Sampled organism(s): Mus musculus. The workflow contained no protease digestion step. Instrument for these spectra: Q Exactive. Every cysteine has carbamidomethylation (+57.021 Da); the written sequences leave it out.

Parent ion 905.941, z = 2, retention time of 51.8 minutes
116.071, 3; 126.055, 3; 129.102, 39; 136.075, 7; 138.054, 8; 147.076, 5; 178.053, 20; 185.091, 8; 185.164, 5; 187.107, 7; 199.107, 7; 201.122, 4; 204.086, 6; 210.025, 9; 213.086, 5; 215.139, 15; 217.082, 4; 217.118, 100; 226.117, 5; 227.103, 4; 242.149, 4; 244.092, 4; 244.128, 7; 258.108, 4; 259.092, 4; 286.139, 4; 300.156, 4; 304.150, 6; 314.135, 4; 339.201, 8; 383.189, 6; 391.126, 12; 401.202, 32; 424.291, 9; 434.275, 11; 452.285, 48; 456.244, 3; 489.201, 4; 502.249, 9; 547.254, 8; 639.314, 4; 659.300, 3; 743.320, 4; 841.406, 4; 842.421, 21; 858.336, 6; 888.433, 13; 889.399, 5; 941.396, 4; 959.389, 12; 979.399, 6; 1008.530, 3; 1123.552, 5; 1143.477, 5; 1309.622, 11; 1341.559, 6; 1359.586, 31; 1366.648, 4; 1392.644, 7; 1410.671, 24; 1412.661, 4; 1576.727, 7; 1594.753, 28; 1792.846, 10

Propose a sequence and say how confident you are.
1) [-17.0265]-QVKIPSKDEDADTPSPT, probability 99%

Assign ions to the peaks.
185.091	internal-PS
199.107	y2-18
217.082	internal-DT
217.118	y2
244.128	internal-KD
286.139	y3-18
304.150	y3
314.135	internal-DTP
339.201	b3
383.189	y4-18
401.202	y4
424.291	a4
434.275	b4-18
452.285	b4
502.249	y5
1008.530	b9
1123.552	b10
1309.622	b12
1359.586	y13
1410.671	b13
1594.753	b15

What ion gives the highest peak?
m/z 217.118 is identified as y2, representing the last 2 residues (PT), charge 1+.

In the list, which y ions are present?
y2, y3, y4, y5 and y13.

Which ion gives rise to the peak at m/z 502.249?
m/z: 502.249 | Ion: y5 | Description: the last 5 residues (TPSPT), charge 1+